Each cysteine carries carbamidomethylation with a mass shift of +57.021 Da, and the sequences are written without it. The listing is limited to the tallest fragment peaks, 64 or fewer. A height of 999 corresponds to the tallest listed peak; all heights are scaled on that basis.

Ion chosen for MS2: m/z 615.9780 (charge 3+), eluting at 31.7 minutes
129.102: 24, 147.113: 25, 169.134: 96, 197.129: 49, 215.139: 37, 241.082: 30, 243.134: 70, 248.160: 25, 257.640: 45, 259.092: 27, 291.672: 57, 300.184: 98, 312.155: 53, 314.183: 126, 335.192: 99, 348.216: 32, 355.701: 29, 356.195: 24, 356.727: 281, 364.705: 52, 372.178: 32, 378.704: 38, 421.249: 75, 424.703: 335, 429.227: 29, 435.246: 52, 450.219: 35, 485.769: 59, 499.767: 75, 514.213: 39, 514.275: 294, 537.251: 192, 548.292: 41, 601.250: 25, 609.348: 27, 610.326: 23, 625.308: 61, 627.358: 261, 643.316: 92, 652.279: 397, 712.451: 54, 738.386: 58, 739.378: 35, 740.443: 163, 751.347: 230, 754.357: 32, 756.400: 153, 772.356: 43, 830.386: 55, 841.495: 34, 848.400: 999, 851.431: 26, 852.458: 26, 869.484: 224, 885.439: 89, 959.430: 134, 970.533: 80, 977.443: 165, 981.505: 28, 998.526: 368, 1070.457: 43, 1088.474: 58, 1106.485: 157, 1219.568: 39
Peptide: RKNDILEEPVDSDSTK
How sure: 0.99
Molecular formula: C76H128N22O31
Calculated monoisotopic mass: 1844.9116 Da
Error: +0.3 ppm
Source protein: Zinc finger protein 644 (ZNF644, Q9H582)
Position in protein: 626-641
Protein's organism: Homo sapiens
Assignments:
y8: 848.400
y6: 652.279
b8: 998.526
y8^2+: 424.703
b4: 514.275
b5: 627.358
y7: 751.347
b7: 869.484
y5: 537.251
y9: 977.443
b6: 740.443
y10: 1106.485
y9-H2O: 959.430
b5^2+: 314.183
y3: 335.192
int(PV-CO): 169.134
a8: 970.533
b8^2+: 499.767
int(LE): 243.134
y10-H2O: 1088.474
y8-H2O: 830.386
a6: 712.451
int(PVD): 312.155
b7^2+: 435.246
int(PV): 197.129
b4^2+: 257.640
y14-H2O^2+: 772.356
b9^2+: 548.292
y11: 1219.568
int(PVDSD): 514.213
int(LE-CO): 215.139
y4: 450.219
a7: 841.495
int(LEE): 372.178
int(EE-H2O): 241.082
b8-NH3: 981.505
int(EE): 259.092
b5-H2O: 609.348
b7-NH3: 852.458
y2: 248.160
int(PVDSDS): 601.250
y1: 147.113
y1-H2O: 129.102
b5-NH3: 610.326

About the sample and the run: Origin (species): Homo sapiens. Experimental condition: strain: U2OS; treatment: untreated; time: 0 h; extract: His10-SUMO-2 conjugate purification (denaturing). Proteolysis was carried out with trypsin. These are HCD spectra.